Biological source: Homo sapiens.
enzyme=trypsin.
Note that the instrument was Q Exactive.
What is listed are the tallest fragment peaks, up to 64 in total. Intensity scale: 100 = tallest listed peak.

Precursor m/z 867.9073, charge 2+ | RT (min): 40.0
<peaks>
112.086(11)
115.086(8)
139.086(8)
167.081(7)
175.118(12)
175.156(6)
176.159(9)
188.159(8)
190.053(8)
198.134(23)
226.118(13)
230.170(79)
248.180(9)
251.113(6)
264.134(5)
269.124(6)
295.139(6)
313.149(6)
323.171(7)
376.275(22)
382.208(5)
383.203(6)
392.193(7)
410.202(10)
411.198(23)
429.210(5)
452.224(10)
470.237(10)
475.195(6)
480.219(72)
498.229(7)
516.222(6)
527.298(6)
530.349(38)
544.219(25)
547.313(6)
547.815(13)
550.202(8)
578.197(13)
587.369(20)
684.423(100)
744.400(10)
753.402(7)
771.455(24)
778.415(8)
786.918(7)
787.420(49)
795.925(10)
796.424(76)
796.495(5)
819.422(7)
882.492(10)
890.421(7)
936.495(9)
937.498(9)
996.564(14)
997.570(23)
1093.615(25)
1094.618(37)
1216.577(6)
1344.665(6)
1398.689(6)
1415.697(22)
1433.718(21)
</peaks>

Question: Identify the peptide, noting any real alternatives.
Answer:
1. [+42.0106]-M[+15.9949]ERS[+79.9663]PPQSPGPGK[+229.1629], probability 0.99

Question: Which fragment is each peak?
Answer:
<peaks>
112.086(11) [imm(R-NH3)]
115.086(8) [unknown]
139.086(8) [unknown]
167.081(7) [unknown]
175.118(12) [unknown]
175.156(6) [unknown]
176.159(9) [unknown]
188.159(8) [unknown]
190.053(8) [b1]
198.134(23) [unknown]
226.118(13) [unknown]
230.170(79) [whole tag]
248.180(9) [unknown]
251.113(6) [unknown]
264.134(5) [unknown]
269.124(6) [unknown]
295.139(6) [internal-PQS-H2O]
313.149(6) [internal-PQS]
323.171(7) [internal-PPQ]
376.275(22) [y1]
382.208(5) [unknown]
383.203(6) [unknown]
392.193(7) [unknown]
410.202(10) [internal-PPQS]
411.198(23) [b3-CH4SO]
429.210(5) [unknown]
452.224(10) [unknown]
470.237(10) [unknown]
475.195(6) [b3]
480.219(72) [unknown]
498.229(7) [unknown]
516.222(6) [unknown]
527.298(6) [unknown]
530.349(38) [y3]
544.219(25) [b4-H3PO4]
547.313(6) [y9++]
547.815(13) [unknown]
550.202(8) [internal-ERS[+79.9663]P]
578.197(13) [b4-CH4SO]
587.369(20) [y4]
684.423(100) [y5]
744.400(10) [unknown]
753.402(7) [unknown]
771.455(24) [y6]
778.415(8) [unknown]
786.918(7) [unknown]
787.420(49) [unknown]
795.925(10) [unknown]
796.424(76) [unknown]
796.495(5) [unknown]
819.422(7) [unknown]
882.492(10) [y7-NH3]
890.421(7) [unknown]
936.495(9) [unknown]
937.498(9) [unknown]
996.564(14) [y8]
997.570(23) [unknown]
1093.615(25) [y9]
1094.618(37) [unknown]
1216.577(6) [unknown]
1344.665(6) [unknown]
1398.689(6) [unknown]
1415.697(22) [unknown]
1433.718(21) [unknown]
</peaks>